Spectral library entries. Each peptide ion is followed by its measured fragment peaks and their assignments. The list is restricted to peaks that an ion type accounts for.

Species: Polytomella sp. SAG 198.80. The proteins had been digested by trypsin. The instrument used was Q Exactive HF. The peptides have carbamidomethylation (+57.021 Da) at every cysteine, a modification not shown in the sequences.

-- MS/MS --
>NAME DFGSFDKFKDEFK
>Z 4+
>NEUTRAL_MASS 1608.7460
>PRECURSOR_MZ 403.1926
m/z|int|annotation
120.08|51|F immonium
129.10|25|y1-H2O
147.11|11|y1
235.11|48|a2
263.10|4|b2
294.18|20|y2
391.20|8|int. FDK
405.21|8|y3-H2O
423.22|9|y3
471.25|26|y7^2+
528.77|41|y8^2+
538.25|25|y4
602.31|34|y9^2+
666.34|32|y5
813.41|100|y6
Probability correct: 0.99